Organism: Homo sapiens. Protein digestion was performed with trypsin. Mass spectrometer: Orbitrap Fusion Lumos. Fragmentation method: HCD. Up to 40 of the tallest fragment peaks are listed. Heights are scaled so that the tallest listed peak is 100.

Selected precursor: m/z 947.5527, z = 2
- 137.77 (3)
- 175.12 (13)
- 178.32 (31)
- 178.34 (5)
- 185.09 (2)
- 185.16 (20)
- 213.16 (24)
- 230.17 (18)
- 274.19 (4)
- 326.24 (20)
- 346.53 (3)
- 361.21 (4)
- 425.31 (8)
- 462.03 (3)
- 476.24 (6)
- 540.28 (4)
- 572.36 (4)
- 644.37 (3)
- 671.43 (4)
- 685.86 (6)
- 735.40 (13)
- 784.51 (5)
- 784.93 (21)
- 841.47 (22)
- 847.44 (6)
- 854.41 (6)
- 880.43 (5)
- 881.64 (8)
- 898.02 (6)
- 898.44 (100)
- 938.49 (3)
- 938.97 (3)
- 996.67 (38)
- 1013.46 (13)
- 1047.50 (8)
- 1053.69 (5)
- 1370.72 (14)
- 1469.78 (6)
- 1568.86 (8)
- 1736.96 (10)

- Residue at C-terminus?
  Arginine (R).

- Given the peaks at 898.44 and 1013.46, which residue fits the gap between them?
  The distance between the peaks is 115.02, which fits the residue mass of aspartate (D), 115.03.

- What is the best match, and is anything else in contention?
  VIIVVK[TMT6plex]DGPGFYTTR
Conf.: high, 99%

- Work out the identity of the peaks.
  175.12: y_1 | 185.16: a_2 | 213.16: b_2 | 230.17: whole tag | 326.24: b_3 | 425.31: b_4 | 540.28: y_4 | 572.36: VK[TMT6plex]D internal | 671.43: VVK[TMT6plex]D internal | 685.86: y_10 2+ | 735.40: y_11 2+ | 784.93: y_12 2+ | 841.47: y_13 2+ | 880.43: y_8-H2O | 881.64: b_6 | 898.02: y_14 2+ | 898.44: y_8 | 996.67: b_7 | 1013.46: y_9 | 1053.69: b_8 | 1370.72: y_10 | 1568.86: y_12

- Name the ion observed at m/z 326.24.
  The peak at m/z 326.24 is assigned to b_3, which represents the first 3 residues (VII), charge 1+.